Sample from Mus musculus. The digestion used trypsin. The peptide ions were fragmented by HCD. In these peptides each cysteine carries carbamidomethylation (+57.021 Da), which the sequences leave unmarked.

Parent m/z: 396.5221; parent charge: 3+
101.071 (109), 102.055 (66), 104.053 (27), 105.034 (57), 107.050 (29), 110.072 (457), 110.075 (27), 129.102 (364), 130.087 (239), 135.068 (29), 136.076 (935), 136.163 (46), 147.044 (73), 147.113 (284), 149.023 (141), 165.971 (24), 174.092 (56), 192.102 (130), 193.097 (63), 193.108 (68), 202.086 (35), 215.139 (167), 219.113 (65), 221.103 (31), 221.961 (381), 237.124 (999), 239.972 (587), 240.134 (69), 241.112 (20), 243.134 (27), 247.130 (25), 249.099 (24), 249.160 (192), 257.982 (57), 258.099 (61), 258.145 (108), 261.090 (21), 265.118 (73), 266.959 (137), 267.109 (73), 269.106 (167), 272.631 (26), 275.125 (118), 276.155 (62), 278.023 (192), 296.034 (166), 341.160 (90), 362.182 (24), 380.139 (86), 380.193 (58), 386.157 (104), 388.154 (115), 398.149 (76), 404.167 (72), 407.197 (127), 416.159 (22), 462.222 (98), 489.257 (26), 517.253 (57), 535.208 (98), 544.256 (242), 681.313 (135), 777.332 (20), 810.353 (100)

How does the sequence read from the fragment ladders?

The precursor is at m/z 396.5221, its charge is 3+, and its neutral mass is 1186.544 Da.

y ladder, read from the C-terminal end, beginning with water plus a proton (19.018):
y1 147.113: +128.095 = K
y2 276.155: +129.042 = E
y3 407.197: +131.042 = M
y4 544.256: +137.059 = H
y5 681.313: +137.057 = H
y6 810.353: +129.040 = E
MH+ minus the last y ion: 377.20 = unidentified residues

That gives {377.20}EHHMEK; these steps do not settle the rest.

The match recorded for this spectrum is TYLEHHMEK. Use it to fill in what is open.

TYL weighs 377.195, for the gap of 377.20.
Its calculated mass is 1186.544 Da, and the precursor gives 1186.544.

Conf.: high
What each peak is: immonium E (102.055) | immonium M (104.053) | immonium H (110.072) | y1-H2O (129.102) | y1-NH3 (130.087) | immonium Y (136.076) | y1 (147.113) | internal-LE-CO (215.139) | a2 (237.124) | internal-HM-CO (241.112) | internal-LE (243.134) | internal-HH-CO (247.130) | internal-EH-H2O (249.099) | y2-H2O (258.145) | internal-ME (261.090) | b2 (265.118) | internal-EH (267.109) | internal-HM (269.106) | y4++ (272.631) | internal-HH (275.125) | y2 (276.155) | y5++ (341.160) | internal-LEH-H2O (362.182) | internal-HME-H2O (380.139) | internal-LEH (380.193) | internal-EHH-H2O (386.157) | internal-HME (398.149) | internal-EHH (404.167) | y3 (407.197) | y7++ (462.222) | internal-LEHH (517.253) | internal-EHHM (535.208) | y4 (544.256) | y5 (681.313) | y6 (810.353)